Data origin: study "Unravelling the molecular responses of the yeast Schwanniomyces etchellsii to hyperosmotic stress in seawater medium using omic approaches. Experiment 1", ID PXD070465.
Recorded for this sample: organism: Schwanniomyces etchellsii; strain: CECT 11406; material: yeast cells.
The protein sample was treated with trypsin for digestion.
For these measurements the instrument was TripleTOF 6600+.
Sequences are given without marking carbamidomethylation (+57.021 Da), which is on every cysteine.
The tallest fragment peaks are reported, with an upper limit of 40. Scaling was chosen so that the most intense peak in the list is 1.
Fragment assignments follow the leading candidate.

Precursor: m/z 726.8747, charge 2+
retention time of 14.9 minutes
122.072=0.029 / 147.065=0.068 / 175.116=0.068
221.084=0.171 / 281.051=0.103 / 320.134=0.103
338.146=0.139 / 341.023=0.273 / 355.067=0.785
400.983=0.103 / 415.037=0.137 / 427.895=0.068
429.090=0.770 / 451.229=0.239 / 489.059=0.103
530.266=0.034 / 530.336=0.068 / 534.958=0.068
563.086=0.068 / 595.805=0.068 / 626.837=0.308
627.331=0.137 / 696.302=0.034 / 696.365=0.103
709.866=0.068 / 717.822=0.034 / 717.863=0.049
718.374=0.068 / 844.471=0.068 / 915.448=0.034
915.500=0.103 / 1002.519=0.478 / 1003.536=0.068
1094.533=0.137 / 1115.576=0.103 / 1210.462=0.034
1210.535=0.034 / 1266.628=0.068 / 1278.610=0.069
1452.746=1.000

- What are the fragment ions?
  1452.746,p
1002.519,y9
626.837,y11++
451.229,b4
338.146,b3
320.134,b3-H2O
915.500,y8
1278.610,b12
175.116,y1
530.336,y4
718.374,p-NH3++
717.863,p-H2O++

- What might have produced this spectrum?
  AEHLSAANELIER (very strong)

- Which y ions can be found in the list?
  y1, y4, y8, y9 and y11.

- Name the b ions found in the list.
  b3, b4 and b12.

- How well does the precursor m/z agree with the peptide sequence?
  The calculated m/z comes out at 726.8757, for an error of -1.4 ppm.

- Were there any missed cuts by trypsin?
  None.